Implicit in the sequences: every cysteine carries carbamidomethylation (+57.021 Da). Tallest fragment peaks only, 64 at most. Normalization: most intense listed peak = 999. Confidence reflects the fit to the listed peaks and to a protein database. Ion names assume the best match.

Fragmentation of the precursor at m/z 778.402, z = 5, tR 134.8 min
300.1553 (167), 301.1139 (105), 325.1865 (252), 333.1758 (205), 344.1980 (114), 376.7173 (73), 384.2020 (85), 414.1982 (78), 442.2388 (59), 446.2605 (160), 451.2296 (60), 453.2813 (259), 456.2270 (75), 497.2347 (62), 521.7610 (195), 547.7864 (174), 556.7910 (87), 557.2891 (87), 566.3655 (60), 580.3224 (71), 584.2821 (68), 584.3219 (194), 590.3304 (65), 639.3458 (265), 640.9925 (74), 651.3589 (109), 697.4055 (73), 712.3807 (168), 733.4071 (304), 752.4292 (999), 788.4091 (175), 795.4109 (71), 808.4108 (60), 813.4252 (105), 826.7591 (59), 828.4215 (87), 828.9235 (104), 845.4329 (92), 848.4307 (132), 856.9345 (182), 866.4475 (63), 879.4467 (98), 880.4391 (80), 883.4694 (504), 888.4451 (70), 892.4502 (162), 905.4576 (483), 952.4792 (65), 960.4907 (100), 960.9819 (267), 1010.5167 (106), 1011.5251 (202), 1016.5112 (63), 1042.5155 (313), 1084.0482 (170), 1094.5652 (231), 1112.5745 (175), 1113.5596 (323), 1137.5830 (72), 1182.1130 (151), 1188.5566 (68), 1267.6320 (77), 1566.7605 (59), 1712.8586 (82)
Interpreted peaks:
  333.1758 y3
  446.2605 y4
  733.4071 y7
  848.4307 y8
  905.4576 y9
  1042.5155 y10
  521.7610 y10^2+
  1113.5596 y11
  828.4215 y16^2+
  1712.8586 y17
  856.9345 y17^2+
  892.4502 y18^2+
  960.9819 y19^2+
  640.9925 y19^3+
  1010.5167 y20^2+
  1084.0482 y21^2+
  1182.1130 y23^2+
  788.4091 y23^3+
  1267.6320 y25^2+
  845.4329 y25^3+
  888.4451 y26^3+
  300.1553 b3
  639.3458 b6
  752.4292 b7
  376.7173 b7^2+
  883.4694 b8
  442.2388 b8^2+
  1011.5251 b9
  1112.5745 b10
  556.7910 b10^2+
  866.4475 b8-NH3
  1094.5652 b10-H2O
  547.7864 b10-H2O^2+
  301.1139 int. EGN
  325.1865 int. PNL
  344.1980 int. PVF
  384.2020 int. FVH
  414.1982 int. LEGN
  453.2813 int. IKPN
  456.2270 int. PNLM
  580.3224 int. PVFVH
  584.2821 int. PNLMQ
  651.3589 int. PVFVHA
  557.2891 b10^2+ M+1
  828.9235 y16^2+ M+1
Proposed peptide: DAIKPNLMQTLEGNPVFVHAGPFANIAHGN(deam)SSILADK
P(correct): 98%
Lower-ranked matches: none
Modifications: deamidation on N30; Matched intensity: 84%; Cleavages seen: 22 of 36; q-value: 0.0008; Neutral mass: 3886.974 Da

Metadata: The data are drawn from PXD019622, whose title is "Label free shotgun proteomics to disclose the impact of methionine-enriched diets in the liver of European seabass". The specimen is from Dicentrarchus labrax. Sample conditions: material: liver; time: 85 days of feeding. The digesting enzyme was trypsin. Acquisition instrument: Q Exactive.